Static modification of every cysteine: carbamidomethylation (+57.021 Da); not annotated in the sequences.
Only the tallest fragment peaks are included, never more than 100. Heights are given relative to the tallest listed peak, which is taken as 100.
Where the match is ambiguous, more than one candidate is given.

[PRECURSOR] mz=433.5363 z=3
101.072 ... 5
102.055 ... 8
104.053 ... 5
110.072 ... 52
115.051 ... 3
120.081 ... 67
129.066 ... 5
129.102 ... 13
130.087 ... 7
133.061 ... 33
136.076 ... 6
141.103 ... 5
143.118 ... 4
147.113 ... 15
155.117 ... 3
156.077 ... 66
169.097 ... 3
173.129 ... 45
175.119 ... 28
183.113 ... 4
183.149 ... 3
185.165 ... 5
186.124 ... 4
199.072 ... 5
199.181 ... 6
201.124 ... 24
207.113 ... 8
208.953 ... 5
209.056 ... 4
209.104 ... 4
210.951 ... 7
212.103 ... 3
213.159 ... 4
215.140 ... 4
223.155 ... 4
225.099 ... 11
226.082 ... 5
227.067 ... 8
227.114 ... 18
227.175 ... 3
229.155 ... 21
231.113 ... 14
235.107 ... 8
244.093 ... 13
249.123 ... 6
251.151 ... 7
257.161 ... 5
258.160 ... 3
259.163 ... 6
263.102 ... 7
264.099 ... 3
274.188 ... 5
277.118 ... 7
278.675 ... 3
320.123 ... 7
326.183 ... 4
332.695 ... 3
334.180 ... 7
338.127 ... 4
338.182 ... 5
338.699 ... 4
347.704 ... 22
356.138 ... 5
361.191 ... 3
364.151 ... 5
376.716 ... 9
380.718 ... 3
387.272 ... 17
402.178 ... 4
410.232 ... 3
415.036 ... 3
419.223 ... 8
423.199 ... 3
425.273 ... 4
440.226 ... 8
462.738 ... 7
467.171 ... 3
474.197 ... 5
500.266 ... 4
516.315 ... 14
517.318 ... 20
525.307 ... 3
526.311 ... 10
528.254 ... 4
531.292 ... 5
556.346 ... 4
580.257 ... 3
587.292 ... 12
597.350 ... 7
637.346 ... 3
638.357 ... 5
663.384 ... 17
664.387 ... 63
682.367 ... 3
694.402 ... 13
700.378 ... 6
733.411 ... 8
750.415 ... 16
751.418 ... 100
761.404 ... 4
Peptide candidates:
1) DQMSHLFNVAH	very strong
PTMs: none; Theoretical neutral mass: 1297.5874 Da; Source protein: Multifunctional protein CAD (CAD, P27708); Position in protein: 1935-1945; Observed mass: 1297.587 Da; Order taken from the database: D1-Q2
Interpreted peaks:
  101.07 immonium Q
  104.05 immonium M
  110.07 immonium H
  120.08 immonium F
  156.08 y1
  209.10 y2-H2O
  212.10 y4-NH3(2+)
  226.08 b2-H2O
  227.07 b2-NH3
  227.11 y2
  244.09 b2
  326.18 y3
  338.13 internal-MSH-H2O
  338.18 internal-SHL
  356.14 internal-MSH
  419.22 y7(2+)
  423.20 y4-NH3
  440.23 y4
  462.74 y8(2+)
  528.25 y9(2+)
  587.29 y5
  700.38 y6

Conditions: organism=Homo sapiens. Recorded for this sample: strain: HEK293T; material: cell lysate; extract: anti-FLAG immunoprecipitate, 3×FLAG peptide eluate; time: 48 h after transfection. Enzyme used for proteolysis: trypsin. Acquisition: HCD on Q Exactive HF.